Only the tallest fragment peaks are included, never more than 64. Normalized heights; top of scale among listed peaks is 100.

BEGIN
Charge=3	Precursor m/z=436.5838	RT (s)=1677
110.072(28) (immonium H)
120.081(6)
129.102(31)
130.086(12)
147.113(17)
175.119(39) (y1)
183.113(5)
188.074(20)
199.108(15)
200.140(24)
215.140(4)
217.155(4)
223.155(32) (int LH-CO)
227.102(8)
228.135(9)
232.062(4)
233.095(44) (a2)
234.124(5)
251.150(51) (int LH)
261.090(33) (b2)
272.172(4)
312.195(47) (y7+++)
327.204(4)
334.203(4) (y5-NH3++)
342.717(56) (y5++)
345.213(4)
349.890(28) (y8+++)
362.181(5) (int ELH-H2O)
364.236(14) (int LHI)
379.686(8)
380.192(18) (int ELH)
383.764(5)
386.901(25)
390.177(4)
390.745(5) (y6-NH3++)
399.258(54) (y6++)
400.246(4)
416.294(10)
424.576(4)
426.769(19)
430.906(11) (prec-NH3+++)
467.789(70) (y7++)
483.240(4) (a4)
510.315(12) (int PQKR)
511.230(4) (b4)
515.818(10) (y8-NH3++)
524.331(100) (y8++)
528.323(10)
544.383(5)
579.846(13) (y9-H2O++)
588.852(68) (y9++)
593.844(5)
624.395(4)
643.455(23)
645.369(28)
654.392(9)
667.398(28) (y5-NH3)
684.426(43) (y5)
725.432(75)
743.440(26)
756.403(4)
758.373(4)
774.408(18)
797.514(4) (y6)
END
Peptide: MELHIPQKRR (high)
Modifications: none | Theoretical neutral mass: 1306.7292 Da | Intensity explained: 64% | Cleavages seen: 6 of 9 | Protein: Serine/threonine-protein kinase 35 (STK35, Q8TDR2) | Species: Homo sapiens | Precursor neutral mass: 1306.730 Da | Residues the ladder does not order: P6-R9

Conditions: Taxon: Homo sapiens. Protein digestion was performed with trypsin. Fragmented using HCD.